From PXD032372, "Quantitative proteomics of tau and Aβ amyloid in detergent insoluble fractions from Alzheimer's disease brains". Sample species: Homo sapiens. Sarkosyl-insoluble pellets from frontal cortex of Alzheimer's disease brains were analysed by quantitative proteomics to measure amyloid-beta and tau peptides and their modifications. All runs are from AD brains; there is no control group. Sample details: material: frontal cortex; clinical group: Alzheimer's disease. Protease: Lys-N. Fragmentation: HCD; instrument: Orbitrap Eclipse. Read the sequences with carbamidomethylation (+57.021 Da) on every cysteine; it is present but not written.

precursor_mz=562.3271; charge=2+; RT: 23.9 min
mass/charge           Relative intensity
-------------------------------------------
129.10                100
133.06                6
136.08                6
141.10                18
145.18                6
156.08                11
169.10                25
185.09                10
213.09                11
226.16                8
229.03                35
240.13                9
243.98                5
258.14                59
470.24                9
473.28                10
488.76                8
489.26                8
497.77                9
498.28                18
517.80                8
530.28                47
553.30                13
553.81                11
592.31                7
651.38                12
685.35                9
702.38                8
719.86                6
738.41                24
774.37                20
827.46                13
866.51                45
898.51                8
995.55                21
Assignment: KPAGPSISKPAA [99%]
Elemental formula: C50H86N14O15 | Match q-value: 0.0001 | Organism: Homo sapiens | Measured neutral mass: 1122.640 Da
Ions assigned: 226.16 b2; 240.13 y3-H2O; 258.14 y3; 473.28 y5; 498.28 y11^2; 517.80 b11^2; 553.81 p-NH3^2; 651.38 b7; 738.41 b8; 827.46 y9; 866.51 b9; 995.55 y11